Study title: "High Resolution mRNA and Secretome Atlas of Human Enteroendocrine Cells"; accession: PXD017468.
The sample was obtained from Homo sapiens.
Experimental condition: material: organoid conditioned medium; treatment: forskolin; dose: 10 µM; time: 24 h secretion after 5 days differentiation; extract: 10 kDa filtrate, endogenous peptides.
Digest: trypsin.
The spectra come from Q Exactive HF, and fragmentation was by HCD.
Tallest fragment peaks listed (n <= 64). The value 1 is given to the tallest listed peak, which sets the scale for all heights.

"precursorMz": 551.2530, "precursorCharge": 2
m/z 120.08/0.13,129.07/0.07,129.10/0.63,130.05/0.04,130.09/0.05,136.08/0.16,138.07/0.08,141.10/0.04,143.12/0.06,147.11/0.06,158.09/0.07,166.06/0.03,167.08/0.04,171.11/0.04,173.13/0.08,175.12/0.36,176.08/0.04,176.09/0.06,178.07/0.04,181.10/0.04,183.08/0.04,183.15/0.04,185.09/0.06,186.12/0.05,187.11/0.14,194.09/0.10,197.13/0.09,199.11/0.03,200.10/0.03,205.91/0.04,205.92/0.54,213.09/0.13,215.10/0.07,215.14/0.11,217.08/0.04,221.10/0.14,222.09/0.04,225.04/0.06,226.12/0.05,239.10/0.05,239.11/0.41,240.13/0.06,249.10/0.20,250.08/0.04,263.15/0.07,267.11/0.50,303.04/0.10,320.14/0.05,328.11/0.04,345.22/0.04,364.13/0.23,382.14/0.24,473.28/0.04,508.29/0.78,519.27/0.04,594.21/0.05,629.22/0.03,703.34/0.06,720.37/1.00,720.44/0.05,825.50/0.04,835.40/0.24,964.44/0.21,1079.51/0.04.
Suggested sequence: HEDPDYGLR (near certain, 99%)
Modified residues: none | Elemental formula: C47H68N14O17 | Precursor mass error: +2.5 ppm | From protein: Catalase (CAT, P00432) | Residues: 255-263 | Specificity: one end was not made by the enzyme
Peaks accounted for: {"136.08": "immonium Y", "143.12": "GL-CO internal", "158.09": "y1-NH3", "171.11": "GL internal", "175.12": "y1", "185.09": "DP-CO internal", "213.09": "DP internal", "239.11": "a2", "249.10": "b2-H2O", "267.11": "b2", "328.11": "DPD internal", "345.22": "y3", "364.13": "b3-H2O", "382.14": "b3", "508.29": "y4", "594.21": "b5", "703.34": "y6-NH3", "720.37": "y6", "835.40": "y7", "964.44": "y8"}